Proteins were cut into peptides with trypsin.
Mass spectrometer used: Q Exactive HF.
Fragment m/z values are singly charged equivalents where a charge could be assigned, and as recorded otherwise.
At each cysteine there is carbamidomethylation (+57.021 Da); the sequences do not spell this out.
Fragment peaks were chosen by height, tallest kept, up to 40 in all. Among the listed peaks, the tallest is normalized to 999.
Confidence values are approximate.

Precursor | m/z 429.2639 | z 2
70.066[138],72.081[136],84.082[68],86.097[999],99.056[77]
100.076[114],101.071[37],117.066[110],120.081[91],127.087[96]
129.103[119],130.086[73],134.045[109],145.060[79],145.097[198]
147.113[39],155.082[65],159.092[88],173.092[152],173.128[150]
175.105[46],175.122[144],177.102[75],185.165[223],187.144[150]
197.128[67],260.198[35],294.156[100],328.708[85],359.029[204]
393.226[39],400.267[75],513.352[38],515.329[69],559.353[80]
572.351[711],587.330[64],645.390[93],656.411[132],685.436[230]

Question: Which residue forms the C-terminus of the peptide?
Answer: That is arginine (R).

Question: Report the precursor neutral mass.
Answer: 856.513 Da, calculated as (m/z − 1.00728) × 2.

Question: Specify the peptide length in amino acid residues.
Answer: 8 residues.

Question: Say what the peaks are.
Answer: 175.12 y1, 515.33 y4, 572.35 y5, 685.44 y6, 173.09 b2, 155.08 b2-H2O, 145.10 a2, 72.08 Imm-V, 86.10 Imm-L/I, 101.07 Imm-Q

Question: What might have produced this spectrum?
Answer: {"ATIGQVLR": 0.95}

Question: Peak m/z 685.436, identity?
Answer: The m/z 685.436 peak is y6, meaning the last 6 residues (IGQVLR), charge 1+.

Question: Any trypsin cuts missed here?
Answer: Zero missed sites.

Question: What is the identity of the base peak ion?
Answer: The signal at m/z 86.097 corresponds to Imm-L/I, namely the immonium ion of leucine or isoleucine.

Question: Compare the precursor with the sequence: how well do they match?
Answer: Theory gives m/z 429.2638; the error is then +0.2 ppm.